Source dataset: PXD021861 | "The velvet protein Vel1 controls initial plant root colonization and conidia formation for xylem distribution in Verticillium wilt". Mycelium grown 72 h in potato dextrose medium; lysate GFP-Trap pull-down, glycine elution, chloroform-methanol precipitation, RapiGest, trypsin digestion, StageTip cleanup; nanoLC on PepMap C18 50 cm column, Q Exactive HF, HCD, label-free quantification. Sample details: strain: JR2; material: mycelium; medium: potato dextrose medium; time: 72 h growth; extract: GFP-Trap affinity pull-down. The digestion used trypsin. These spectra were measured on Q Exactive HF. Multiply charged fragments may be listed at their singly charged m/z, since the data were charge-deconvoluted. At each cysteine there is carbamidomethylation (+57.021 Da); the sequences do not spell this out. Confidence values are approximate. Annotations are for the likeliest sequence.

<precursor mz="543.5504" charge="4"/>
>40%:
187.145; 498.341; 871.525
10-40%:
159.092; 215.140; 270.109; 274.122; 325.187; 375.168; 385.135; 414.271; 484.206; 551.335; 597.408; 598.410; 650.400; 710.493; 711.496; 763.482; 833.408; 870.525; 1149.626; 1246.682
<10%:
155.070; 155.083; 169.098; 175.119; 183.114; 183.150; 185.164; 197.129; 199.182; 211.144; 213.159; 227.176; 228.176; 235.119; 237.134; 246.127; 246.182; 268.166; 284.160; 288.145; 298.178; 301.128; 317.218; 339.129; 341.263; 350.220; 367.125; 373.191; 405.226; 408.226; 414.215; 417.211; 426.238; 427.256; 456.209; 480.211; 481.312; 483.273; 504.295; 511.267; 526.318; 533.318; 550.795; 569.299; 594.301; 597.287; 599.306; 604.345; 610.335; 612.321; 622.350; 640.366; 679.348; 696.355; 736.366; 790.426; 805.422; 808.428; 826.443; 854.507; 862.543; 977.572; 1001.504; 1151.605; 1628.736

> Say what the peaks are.
246.18 (y2 +VK), 317.22 (y3 +A), 414.27 (y4 +P), 551.34 (y5 +H), 650.40 (y6 +V), 763.48 (y7 +I), 862.54 (y8 +V), 977.57 (y9 +D), 1149.63 (y11 +GD), 1246.68 (y12 +P), 215.14 (b2 +IT), 526.32 (b5 +TPI), 640.37 (b6 +N), 826.44 (b7 +W), 197.13 (b2-H2O), 298.18 (b3-H2O), 622.35 (b6-H2O), 808.43 (b7-H2O), 187.15 (a2), 268.17 (PAV internal), 270.11 (PGD internal), 325.19 (PIN internal), 350.22 (IVH internal), 385.14 (PGDD internal), 405.23 (VHPA internal), 414.22 (INW internal), 426.24 (TPIN internal), 427.26 (DVIV internal), 484.21 (PGDDV internal), 511.27 (PINW internal), 597.29 (PGDDVI internal), 610.34 (PINWV internal), 159.09 (imm. W)

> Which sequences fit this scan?
ITTPINWVPGDDVIVHPAVK
Certainty: 0.99